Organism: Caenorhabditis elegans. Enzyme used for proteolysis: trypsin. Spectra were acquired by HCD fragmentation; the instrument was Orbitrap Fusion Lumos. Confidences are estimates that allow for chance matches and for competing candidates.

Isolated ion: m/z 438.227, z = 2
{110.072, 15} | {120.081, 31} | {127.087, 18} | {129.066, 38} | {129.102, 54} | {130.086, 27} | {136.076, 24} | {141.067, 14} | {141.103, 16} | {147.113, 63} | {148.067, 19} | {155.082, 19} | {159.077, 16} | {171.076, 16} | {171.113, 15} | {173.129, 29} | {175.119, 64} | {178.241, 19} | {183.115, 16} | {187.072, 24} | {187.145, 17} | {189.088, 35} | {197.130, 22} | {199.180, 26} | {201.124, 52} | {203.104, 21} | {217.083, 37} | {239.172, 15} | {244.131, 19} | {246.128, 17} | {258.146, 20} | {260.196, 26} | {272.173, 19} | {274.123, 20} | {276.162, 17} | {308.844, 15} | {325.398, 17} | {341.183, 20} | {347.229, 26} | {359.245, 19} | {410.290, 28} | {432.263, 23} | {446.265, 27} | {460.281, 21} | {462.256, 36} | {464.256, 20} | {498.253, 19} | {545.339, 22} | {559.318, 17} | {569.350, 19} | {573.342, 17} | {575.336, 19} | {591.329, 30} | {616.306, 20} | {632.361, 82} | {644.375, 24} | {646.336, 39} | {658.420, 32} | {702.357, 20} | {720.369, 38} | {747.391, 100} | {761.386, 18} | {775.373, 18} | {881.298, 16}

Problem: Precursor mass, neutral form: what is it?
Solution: 874.439 Da [(m/z − 1.00728) × 2].

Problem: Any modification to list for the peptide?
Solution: No, none to report.

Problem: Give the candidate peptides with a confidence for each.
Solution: GADGLDSIK, probability 0.99

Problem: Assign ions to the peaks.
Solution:
- y7, 747.391
- y6, 632.361
- y1, 147.113
- y1-H2O, 129.102
- b2, 129.066
- y4, 462.256
- y1-NH3, 130.086
- y2, 260.196
- y3, 347.229
- y5, 575.336

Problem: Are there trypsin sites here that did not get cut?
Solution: Missed cleavages: none.

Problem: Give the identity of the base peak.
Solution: That peak, m/z 747.391, is y7: the last 7 residues (DGLDSIK), charge 1+.

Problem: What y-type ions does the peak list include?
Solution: y1, y2, y3, y4, y5, y6 and y7.

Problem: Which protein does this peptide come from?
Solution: FACT complex subunit spt-16 (spt-16, Q9N5R9), residues 27 to 35.